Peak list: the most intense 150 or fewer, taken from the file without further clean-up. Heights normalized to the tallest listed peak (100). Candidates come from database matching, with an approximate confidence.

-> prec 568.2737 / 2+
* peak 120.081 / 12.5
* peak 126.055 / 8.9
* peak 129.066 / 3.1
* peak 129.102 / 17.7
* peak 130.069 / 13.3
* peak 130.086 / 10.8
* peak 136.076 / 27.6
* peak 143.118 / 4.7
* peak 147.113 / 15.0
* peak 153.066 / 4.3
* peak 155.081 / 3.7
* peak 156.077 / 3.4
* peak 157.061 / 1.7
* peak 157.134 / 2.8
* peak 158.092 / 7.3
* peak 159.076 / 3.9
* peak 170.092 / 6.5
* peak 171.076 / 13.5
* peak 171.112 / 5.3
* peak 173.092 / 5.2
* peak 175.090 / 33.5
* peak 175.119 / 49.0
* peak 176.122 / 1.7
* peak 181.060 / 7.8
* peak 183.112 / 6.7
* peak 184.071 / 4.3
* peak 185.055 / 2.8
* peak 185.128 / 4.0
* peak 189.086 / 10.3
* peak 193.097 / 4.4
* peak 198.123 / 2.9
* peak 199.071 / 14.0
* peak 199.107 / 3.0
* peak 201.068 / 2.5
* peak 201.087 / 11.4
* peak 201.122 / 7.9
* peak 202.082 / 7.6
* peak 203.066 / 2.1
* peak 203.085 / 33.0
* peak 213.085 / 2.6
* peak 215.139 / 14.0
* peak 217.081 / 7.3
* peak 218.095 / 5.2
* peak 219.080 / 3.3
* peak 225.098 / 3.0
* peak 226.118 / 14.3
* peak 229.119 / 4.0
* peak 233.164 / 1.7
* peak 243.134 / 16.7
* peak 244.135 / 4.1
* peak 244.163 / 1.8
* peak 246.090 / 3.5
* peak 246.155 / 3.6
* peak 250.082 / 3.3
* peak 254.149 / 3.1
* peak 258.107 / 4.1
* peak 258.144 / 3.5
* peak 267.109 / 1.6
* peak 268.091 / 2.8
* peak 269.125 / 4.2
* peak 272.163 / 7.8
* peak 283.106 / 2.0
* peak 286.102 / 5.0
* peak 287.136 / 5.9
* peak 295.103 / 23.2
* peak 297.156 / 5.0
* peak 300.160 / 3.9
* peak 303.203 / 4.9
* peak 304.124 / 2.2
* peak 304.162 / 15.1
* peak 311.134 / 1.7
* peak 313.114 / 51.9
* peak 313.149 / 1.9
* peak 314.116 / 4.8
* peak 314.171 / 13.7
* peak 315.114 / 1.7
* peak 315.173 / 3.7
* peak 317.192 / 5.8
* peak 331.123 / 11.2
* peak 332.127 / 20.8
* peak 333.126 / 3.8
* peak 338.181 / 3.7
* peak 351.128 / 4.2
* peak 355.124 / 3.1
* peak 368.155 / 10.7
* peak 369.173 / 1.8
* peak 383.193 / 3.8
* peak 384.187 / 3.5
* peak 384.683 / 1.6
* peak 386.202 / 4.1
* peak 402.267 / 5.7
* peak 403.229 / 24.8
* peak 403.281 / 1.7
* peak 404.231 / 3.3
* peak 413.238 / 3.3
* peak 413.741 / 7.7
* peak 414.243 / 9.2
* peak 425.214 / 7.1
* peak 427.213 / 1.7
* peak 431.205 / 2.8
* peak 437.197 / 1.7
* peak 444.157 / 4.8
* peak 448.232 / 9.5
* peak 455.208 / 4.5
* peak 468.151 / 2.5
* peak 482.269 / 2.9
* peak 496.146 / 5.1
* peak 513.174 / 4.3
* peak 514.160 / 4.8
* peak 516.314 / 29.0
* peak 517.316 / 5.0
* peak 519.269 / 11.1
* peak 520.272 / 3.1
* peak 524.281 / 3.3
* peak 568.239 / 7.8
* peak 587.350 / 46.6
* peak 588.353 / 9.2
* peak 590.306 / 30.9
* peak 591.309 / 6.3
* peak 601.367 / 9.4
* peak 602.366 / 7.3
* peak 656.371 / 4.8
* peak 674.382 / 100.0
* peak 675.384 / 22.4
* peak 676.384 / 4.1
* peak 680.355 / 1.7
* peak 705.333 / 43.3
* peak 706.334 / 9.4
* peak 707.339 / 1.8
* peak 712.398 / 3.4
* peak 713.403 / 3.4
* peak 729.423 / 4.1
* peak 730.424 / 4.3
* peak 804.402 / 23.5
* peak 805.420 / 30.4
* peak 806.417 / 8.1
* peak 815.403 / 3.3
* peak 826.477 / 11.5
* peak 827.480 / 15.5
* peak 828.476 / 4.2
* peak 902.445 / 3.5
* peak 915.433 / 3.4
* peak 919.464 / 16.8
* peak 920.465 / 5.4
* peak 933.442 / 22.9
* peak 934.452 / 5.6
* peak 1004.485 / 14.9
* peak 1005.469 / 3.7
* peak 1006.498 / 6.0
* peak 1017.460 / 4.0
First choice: ESNMSALVER - 0.99
Chemical formula: C45H78N14O18S
Theoretical neutral mass: 1134.5339 Da
Precursor error: -0.9 ppm
Intensity explained: 37%
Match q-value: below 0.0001
From protein: Mitotic checkpoint serine/threonine-protein kinase BUB1 beta (Bub1b, Q9Z1S0)
Location: 89-98
Organism: Mus musculus
Measured neutral mass: 1134.533 Da
Order taken from the database: none
Peak labels: 158.092 -> y1-NH3 | 175.119 -> y1 | 176.122 -> y1 isotope | 189.086 -> a2 | 199.071 -> b2-H2O | 217.081 -> b2 | 287.136 -> y2-NH3 | 304.162 -> y2 | 313.114 -> b3-H2O | 314.116 -> b3-H2O isotope | 331.123 -> b3 | 386.202 -> y3-NH3 | 403.229 -> y3 | 404.231 -> y3 isotope | 413.238 -> internal ALVE | 444.157 -> b4-H2O | 516.314 -> y4 | 517.316 -> y4 isotope | 587.350 -> y5 | 588.353 -> y5 isotope | 656.371 -> y6-H2O | 674.382 -> y6 | 675.384 -> y6 isotope | 676.384 -> y6 2nd isotope | 805.420 -> y7 | 806.417 -> y7 isotope | 902.445 -> y8-NH3 | 919.464 -> y8 | 920.465 -> y8 isotope | 1006.498 -> y9

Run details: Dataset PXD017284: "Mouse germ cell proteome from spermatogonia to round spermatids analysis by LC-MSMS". The sample under study is from Mus musculus. Sample details: material: male germ cells; time: round spermatids; fraction: fraction 1. Enzymatic digestion was performed using trypsin. Instrument = Q Exactive HF; fragmentation = HCD.